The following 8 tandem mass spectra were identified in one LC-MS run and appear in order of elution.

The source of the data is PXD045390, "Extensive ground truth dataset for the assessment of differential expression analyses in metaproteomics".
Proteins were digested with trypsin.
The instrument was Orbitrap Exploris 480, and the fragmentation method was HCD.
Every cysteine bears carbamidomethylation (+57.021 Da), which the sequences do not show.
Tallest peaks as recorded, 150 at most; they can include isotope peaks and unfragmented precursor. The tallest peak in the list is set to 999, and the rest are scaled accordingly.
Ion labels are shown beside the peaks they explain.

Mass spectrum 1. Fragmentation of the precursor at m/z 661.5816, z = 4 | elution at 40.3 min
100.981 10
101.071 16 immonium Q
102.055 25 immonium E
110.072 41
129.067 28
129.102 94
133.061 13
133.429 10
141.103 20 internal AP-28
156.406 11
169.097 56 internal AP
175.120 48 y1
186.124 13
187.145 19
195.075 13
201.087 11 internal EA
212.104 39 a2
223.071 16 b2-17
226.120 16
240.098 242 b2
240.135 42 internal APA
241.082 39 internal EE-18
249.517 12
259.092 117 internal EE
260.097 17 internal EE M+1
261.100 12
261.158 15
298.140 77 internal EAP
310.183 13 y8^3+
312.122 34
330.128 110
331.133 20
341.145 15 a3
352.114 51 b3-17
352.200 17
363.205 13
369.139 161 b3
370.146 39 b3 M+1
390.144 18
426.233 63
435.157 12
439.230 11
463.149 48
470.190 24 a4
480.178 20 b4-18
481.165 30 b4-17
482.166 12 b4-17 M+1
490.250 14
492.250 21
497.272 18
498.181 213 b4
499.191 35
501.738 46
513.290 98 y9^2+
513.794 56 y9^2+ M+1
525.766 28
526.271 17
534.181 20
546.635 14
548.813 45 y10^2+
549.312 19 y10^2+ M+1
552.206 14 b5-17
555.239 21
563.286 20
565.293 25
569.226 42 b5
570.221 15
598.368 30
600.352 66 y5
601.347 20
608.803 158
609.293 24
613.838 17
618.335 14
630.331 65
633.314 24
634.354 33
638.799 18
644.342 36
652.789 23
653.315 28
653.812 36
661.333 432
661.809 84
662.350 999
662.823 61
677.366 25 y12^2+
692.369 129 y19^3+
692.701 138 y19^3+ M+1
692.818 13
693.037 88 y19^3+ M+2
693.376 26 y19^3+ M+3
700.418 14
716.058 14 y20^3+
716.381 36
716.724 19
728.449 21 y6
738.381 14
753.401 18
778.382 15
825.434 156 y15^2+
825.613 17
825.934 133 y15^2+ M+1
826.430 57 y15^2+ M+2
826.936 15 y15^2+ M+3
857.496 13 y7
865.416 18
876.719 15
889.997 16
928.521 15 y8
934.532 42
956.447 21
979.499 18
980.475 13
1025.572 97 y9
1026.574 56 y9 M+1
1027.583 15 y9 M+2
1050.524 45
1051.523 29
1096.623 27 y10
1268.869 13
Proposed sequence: [Gln->pyro-Glu]-QQEEAPAEKPAQQEAPAEKPKAER
Probability: 99%
Lower-ranked matches: n/a

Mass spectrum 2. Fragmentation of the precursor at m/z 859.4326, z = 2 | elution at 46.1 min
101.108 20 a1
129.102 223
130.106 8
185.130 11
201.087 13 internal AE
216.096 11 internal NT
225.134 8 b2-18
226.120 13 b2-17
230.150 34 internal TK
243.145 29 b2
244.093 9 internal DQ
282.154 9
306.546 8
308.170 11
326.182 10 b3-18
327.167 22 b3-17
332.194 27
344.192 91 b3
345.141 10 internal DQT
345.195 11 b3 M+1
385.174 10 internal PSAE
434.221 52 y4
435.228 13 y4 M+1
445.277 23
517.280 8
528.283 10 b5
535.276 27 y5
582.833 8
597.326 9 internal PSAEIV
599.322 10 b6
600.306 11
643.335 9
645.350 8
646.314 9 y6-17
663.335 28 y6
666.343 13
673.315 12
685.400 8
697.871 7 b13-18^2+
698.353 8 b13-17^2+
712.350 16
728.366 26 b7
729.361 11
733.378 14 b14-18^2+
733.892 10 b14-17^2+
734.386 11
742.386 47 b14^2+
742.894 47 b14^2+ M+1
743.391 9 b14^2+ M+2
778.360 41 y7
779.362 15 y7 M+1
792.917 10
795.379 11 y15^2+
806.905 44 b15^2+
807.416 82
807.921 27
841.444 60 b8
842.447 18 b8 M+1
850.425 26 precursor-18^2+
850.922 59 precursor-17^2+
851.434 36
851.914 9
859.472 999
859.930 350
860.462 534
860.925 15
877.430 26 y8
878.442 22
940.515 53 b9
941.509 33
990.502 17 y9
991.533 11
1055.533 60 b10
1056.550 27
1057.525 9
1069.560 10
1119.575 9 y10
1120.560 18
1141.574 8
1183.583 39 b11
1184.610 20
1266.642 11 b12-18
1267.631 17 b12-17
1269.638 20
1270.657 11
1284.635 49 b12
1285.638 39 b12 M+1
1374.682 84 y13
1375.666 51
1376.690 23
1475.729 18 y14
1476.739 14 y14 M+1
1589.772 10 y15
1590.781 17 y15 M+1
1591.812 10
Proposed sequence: KNTPSAEIVDQTKAES
Probability: 99%
Lower-ranked matches: n/a

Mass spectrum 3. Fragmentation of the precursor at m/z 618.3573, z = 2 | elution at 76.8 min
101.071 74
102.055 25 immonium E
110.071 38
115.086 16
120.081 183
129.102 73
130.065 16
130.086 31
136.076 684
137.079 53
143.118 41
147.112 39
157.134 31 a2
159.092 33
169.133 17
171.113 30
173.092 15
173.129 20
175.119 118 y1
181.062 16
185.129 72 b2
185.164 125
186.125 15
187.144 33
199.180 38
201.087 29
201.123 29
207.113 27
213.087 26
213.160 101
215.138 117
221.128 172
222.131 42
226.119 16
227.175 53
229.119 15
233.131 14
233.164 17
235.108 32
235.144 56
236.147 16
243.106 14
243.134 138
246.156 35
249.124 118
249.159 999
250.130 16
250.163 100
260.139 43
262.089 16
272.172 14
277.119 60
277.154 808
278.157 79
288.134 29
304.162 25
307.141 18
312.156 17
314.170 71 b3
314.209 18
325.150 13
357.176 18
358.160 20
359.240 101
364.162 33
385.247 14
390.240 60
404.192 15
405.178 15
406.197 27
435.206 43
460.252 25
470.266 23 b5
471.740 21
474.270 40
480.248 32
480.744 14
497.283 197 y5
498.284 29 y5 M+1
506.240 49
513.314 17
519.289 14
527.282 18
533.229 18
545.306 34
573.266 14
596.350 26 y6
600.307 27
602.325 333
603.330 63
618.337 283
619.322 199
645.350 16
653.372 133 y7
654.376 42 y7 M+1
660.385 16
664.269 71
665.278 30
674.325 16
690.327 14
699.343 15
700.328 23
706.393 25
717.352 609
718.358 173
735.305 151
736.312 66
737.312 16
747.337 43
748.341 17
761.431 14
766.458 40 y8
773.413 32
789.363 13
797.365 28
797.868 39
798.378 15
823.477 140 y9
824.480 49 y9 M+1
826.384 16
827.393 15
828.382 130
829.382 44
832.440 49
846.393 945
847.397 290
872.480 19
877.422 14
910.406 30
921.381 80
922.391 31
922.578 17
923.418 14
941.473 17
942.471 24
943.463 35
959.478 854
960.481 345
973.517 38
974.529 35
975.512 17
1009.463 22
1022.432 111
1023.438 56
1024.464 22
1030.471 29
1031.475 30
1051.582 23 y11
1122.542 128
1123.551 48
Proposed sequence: IAEVGLGVPPAGR
Probability: 90%
Lower-ranked matches: n/a
Probably co-isolated: LYIEDGADIAR [z=2] - y2 246.156, b2 277.154, y3 359.240, b3 390.240, y4 474.270, y5 545.306, y6 602.325, y7 717.352, y8 846.393, y9 959.478, y10 1122.542

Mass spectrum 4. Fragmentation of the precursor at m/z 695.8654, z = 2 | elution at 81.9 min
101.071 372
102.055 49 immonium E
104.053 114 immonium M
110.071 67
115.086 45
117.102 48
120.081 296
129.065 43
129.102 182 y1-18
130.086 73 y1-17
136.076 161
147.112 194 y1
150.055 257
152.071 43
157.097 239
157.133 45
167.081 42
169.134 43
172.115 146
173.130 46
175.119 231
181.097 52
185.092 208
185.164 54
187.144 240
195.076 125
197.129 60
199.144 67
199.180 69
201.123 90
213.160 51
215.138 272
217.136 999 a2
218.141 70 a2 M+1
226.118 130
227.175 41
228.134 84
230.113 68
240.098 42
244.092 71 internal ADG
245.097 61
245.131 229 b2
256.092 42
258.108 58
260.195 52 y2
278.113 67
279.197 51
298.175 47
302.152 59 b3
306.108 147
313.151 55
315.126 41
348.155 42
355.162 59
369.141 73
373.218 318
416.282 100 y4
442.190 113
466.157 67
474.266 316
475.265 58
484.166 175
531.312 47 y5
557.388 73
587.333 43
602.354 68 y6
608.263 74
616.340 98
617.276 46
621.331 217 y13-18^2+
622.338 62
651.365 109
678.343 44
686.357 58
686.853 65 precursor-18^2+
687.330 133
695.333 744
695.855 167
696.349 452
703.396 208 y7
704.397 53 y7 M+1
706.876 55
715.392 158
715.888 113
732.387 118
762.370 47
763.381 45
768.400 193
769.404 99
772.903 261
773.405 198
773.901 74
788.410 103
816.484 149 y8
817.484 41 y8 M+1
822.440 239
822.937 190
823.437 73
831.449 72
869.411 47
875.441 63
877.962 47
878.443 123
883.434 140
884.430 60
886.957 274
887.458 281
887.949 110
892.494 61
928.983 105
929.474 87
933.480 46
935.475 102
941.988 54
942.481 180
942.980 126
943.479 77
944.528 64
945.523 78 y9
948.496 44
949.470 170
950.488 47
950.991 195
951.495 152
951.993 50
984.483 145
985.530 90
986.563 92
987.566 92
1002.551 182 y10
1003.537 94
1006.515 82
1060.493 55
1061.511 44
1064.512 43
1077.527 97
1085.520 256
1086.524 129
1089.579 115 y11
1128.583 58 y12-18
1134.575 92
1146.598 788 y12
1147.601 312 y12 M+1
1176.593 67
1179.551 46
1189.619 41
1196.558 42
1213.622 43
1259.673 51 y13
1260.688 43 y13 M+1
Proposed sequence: MIGSGEITADGVIK
Probability: 99%
Lower-ranked matches: n/a

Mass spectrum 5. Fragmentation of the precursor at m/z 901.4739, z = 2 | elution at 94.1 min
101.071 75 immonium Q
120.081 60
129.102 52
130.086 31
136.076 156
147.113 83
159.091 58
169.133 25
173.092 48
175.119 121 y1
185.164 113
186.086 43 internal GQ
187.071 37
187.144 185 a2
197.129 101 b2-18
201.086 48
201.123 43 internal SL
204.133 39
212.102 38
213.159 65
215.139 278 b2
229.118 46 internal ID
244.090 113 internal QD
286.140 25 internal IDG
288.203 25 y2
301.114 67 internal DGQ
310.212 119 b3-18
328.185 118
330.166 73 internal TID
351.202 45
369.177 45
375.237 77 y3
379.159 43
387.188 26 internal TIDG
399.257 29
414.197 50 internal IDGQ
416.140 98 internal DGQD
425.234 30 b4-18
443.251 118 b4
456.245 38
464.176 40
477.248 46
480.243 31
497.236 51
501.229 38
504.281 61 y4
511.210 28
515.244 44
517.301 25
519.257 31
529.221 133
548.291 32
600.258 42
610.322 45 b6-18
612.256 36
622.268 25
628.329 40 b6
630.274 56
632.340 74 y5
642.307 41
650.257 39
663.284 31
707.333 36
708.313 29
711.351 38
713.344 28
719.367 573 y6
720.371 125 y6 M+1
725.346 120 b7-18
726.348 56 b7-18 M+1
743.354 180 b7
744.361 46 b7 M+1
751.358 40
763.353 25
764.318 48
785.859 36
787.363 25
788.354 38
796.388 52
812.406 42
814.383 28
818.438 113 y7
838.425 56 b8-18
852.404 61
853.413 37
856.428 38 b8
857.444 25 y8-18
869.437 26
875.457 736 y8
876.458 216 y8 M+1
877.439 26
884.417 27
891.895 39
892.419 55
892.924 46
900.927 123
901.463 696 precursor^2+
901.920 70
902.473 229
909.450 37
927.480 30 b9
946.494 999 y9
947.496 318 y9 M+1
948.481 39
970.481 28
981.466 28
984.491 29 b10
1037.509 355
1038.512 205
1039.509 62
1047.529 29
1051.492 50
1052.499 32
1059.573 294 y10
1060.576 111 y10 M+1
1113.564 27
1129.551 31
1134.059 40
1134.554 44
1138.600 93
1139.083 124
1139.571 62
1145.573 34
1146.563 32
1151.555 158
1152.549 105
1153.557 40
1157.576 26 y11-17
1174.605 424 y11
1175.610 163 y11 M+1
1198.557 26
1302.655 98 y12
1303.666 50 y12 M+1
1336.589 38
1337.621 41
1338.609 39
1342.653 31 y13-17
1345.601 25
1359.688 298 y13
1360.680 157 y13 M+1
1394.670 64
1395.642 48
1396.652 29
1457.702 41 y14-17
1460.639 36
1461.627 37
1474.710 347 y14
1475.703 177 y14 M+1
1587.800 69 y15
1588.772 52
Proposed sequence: ITIDGQDIAGVSQESLR
Probability: 90%
Lower-ranked matches: n/a

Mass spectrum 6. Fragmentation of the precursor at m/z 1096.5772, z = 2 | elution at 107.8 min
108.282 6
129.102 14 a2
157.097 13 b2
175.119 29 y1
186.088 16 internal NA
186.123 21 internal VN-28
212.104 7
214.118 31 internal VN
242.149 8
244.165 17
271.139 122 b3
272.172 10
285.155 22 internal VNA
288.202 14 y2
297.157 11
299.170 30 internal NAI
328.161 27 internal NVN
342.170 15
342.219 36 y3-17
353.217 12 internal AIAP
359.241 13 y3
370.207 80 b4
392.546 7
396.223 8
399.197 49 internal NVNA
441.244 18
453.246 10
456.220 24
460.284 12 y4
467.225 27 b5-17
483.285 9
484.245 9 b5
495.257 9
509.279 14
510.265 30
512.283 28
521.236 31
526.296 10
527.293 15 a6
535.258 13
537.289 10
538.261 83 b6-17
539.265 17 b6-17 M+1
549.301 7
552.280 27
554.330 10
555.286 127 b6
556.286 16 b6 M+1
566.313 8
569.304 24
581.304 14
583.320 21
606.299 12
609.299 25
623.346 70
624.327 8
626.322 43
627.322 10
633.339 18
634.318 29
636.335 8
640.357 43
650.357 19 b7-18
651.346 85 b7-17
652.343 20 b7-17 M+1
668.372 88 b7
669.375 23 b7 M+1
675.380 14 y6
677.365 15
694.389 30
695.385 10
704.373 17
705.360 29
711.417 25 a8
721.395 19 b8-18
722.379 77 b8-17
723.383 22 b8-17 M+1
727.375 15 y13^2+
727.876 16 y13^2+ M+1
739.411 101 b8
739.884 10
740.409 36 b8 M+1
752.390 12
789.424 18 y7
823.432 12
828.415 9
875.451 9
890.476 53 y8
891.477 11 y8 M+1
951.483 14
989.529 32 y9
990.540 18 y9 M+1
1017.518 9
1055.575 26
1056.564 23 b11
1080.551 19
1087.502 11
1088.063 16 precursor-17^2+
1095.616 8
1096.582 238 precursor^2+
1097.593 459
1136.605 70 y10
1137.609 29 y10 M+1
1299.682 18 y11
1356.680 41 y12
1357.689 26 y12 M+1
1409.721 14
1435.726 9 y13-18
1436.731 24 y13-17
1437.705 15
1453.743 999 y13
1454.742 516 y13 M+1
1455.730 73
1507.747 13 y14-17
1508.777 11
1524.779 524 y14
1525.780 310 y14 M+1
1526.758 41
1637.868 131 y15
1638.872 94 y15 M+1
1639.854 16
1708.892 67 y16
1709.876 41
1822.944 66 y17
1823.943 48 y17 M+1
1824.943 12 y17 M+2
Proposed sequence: GVNVNAIAPGYFVTNNTTALR
Probability: 99%
Lower-ranked matches: n/a

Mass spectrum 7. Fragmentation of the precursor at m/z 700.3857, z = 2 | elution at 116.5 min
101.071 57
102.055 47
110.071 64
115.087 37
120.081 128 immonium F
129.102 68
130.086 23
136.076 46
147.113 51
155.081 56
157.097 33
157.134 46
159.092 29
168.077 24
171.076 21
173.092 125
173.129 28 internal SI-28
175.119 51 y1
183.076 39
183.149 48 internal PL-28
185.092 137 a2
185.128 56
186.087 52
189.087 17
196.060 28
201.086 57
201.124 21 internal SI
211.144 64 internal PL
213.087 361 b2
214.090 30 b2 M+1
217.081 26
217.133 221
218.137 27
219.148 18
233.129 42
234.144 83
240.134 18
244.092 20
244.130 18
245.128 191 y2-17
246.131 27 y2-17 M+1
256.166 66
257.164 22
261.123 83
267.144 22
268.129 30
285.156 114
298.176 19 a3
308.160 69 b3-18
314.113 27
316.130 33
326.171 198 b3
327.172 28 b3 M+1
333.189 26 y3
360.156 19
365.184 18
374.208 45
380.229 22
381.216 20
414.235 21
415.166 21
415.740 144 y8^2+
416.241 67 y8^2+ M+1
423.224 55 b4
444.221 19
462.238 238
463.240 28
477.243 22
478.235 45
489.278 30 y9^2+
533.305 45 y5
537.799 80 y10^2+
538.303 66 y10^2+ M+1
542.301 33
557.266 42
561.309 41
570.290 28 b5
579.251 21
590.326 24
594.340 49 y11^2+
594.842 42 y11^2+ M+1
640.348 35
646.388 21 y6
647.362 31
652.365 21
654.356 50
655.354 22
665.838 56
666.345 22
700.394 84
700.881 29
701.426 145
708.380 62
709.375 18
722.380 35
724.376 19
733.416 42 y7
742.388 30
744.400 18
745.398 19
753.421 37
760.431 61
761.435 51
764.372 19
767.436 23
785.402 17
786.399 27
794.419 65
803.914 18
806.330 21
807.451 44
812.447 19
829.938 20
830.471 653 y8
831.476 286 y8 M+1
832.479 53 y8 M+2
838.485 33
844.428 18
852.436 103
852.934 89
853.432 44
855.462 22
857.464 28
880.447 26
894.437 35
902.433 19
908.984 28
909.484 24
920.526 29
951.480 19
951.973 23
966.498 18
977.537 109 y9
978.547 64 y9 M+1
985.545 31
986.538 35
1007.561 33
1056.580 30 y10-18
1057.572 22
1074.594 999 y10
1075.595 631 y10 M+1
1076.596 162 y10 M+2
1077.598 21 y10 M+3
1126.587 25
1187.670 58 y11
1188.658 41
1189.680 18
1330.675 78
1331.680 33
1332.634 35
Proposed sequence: DPLPFPSITVASR
Probability: 99%
Lower-ranked matches: n/a

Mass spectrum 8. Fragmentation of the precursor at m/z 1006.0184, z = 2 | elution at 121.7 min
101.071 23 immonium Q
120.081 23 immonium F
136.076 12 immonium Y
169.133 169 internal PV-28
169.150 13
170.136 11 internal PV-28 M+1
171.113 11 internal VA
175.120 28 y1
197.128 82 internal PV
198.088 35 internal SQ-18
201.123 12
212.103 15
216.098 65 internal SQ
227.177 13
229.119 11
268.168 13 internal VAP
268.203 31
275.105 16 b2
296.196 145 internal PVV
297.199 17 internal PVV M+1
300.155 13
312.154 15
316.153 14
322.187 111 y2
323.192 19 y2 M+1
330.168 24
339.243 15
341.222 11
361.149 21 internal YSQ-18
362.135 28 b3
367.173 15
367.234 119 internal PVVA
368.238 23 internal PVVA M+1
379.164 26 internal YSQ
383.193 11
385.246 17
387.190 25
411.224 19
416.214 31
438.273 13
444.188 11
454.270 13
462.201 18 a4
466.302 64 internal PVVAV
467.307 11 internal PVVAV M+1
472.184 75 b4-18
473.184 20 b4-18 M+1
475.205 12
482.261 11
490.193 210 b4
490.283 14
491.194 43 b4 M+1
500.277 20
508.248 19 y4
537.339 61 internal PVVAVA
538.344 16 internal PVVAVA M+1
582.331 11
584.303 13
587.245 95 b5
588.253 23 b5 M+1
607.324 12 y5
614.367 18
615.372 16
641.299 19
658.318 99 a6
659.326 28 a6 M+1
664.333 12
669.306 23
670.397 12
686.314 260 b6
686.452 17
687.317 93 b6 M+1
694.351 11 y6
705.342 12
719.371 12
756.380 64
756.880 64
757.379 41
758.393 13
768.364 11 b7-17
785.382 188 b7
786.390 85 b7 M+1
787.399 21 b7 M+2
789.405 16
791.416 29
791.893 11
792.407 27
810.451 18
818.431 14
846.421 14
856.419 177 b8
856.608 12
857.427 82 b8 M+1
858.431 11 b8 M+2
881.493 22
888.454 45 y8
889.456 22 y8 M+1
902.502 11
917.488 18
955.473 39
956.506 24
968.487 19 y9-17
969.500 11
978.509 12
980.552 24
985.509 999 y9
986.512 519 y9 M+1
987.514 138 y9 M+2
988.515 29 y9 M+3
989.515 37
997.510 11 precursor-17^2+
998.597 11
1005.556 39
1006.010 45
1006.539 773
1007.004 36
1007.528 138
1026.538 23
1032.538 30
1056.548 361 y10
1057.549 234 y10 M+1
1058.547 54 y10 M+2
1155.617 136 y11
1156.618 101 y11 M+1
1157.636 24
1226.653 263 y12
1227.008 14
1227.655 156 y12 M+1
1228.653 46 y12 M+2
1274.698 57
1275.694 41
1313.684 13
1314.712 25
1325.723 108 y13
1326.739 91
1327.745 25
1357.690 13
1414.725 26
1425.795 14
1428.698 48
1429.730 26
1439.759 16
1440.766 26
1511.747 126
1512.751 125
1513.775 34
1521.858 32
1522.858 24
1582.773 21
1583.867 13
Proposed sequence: [Gln->pyro-Glu]-QYSQPVVAVAPPPSVADFR
Probability: 99%
Lower-ranked matches: n/a